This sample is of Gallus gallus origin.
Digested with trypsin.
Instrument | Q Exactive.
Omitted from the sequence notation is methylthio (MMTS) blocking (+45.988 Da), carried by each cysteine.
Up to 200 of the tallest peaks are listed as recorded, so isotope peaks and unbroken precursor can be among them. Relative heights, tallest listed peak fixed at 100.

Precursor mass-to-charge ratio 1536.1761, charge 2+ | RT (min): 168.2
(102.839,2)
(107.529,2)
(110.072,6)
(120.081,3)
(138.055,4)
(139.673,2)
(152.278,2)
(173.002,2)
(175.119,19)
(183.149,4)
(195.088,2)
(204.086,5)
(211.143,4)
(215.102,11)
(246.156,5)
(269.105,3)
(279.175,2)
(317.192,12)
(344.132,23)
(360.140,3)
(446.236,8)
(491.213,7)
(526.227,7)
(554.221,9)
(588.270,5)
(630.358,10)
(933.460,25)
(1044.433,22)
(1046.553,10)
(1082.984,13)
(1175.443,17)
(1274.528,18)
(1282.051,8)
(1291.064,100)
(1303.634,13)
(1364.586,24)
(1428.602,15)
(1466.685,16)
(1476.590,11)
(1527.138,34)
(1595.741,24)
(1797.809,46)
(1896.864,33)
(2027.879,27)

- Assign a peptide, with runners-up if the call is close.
  VDEFPLCGHMVSDEYEQLSSEALEAAR, probability 0.99

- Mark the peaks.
  110.072 = imm(H) | 120.081 = imm(F) | 175.119 = y1 | 183.149 = int PL-28 | 195.088 = int GH | 211.143 = int PL | 215.102 = b2 | 246.156 = y2 | 269.105 = int HM | 317.192 = y3 | 360.140 = int PLC | 446.236 = y4 | 491.213 = b4 | 554.221 = int PLCGH | 588.270 = b5 | 630.358 = y6 | 933.460 = y9 | 1044.433 = b9 | 1046.553 = y10 | 1082.984 = y19^2+ | 1175.443 = b10 | 1274.528 = b11 | 1282.051 = y23-18^2+ | 1291.064 = y23^2+ | 1303.634 = y12 | 1364.586 = y24^2+ | 1466.685 = y13 | 1476.590 = b13 | 1527.138 = p-18^2+ | 1595.741 = y14 | 1797.809 = y16 | 1896.864 = y17 | 2027.879 = y18

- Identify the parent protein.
  Large ribosomal subunit protein uL16 (RPL10, Q08200), residues 38 to 64.